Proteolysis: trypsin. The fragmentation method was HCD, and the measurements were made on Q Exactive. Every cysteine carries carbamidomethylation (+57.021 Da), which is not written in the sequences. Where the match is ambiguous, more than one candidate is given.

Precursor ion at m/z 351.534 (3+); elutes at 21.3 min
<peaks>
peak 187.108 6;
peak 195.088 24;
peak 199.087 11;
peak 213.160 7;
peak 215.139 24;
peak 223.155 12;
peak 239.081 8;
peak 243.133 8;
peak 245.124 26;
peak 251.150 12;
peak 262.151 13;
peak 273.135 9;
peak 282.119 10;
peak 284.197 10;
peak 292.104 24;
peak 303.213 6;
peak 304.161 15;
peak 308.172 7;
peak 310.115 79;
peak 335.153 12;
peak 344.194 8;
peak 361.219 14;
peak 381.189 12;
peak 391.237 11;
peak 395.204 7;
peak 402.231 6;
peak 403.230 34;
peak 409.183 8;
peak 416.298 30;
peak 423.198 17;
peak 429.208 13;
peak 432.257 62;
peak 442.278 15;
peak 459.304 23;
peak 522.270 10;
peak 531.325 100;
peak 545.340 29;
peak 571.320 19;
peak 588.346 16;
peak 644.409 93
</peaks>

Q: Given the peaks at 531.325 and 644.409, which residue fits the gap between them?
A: Observed difference: 113.084. Matching residue: leucine or isoleucine (L/I). Residue mass: 113.084.

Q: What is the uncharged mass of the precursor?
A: 1051.580 Da, obtained as 3 × (m/z − 1.00728).

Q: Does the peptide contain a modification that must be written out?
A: The answer is no.

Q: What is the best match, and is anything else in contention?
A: VDGHLVAVSR
Confidence: very strong, 99%

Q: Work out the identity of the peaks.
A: {"y2": 262.15, "y3": 361.22, "y4": 432.26, "y5": 531.33, "y6": 644.41, "y7^2": 391.24, "b4": 409.18, "b5": 522.27, "y2-NH3": 245.12, "y3-NH3": 344.19, "a2": 187.11, "a4": 381.19, "GH internal": 195.09, "LV internal": 213.16, "HL-CO internal": 223.16, "HL internal": 251.15, "LVA internal": 284.20, "GHL internal": 308.17, "DGH internal": 310.12, "DGHL internal": 423.20}

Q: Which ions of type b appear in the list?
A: b4 and b5.

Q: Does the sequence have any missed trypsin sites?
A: There are none.

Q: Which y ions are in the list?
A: y2, y3, y4, y5, y6 and y7.